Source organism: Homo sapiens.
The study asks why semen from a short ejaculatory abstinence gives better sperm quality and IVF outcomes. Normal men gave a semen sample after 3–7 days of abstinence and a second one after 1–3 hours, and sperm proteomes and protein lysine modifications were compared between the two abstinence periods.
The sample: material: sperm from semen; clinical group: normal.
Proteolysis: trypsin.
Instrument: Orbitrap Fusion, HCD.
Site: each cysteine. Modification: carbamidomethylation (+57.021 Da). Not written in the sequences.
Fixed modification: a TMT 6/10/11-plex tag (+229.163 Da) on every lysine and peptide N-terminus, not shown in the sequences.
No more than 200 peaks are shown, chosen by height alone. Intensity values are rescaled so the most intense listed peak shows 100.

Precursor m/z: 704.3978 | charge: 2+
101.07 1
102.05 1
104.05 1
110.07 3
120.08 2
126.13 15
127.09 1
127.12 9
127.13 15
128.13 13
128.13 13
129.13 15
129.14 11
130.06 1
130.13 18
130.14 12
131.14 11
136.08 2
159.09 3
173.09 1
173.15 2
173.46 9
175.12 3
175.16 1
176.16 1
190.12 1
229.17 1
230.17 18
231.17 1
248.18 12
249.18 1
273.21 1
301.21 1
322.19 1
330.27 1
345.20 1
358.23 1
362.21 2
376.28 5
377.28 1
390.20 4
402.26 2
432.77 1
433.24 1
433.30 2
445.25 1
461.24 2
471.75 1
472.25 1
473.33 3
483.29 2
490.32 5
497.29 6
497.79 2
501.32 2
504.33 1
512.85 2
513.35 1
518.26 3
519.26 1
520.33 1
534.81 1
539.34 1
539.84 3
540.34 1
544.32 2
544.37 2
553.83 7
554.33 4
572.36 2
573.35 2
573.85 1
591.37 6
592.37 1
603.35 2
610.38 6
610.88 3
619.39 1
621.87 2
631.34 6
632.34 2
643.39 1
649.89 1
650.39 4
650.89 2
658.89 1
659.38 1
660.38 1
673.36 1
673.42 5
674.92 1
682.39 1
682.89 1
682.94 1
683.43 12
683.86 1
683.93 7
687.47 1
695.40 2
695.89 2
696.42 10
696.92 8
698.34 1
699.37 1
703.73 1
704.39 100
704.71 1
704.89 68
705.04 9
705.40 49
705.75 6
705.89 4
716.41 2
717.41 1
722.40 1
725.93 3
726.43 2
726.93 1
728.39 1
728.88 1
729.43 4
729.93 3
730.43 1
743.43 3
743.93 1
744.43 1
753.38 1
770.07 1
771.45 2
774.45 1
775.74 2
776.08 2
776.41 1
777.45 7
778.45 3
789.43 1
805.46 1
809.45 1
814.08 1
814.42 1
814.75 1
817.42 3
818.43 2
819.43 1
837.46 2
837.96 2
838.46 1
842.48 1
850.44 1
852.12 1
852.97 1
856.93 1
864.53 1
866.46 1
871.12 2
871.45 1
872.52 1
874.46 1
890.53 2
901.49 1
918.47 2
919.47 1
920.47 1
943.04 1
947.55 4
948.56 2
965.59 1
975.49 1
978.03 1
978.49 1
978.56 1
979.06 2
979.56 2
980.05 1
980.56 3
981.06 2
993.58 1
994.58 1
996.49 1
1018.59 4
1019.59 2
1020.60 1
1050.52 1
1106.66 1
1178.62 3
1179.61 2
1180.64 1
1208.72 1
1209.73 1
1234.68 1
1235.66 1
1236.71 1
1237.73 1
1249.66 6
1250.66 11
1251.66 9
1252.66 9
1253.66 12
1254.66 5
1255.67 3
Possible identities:
* CAGLWTGGK - 0.99
Modified residues: only the fixed ones
Precursor error: +4.6 ppm
Matched intensity: 58%
Bond coverage: 8 of 8
Protein: Kallikrein-2 (KLK2, P20151)
Location: 198-206
Precursor neutral mass: 1406.781 Da
Termini: one end was not made by the enzyme
Order taken from the database: none
Interpreted peaks:
126.13: reporter ion
127.12: reporter ion
127.13: reporter ion
128.13: reporter ion
128.13: reporter ion
129.13: reporter ion
129.14: reporter ion
130.13: reporter ion
130.14: reporter ion
131.14: reporter ion
159.09: W immonium
230.17: whole tag
231.17: whole tag isotope
362.21: a1
376.28: y1
377.28: y1 isotope
390.20: b1
433.24: a2
433.30: y2
461.24: b2
490.32: y3
518.26: b3
519.26: b3 isotope
573.35: y4-H2O
591.37: y4
592.37: y4 isotope
603.35: a4
631.34: b4
632.34: b4 isotope
695.89: prec-NH3 2+
704.39: prec 2+
704.89: prec 2+ isotope
705.40: prec 2+ 2nd isotope
777.45: y5
778.45: y5 isotope
789.43: a5
817.42: b5
818.43: b5 isotope
819.43: b5 2nd isotope
872.52: y6-H2O
890.53: y6
918.47: b6
919.47: b6 isotope
920.47: b6 2nd isotope
947.55: y7
948.56: y7 isotope
975.49: b7
1018.59: y8
1019.59: y8 isotope
1020.60: y8 2nd isotope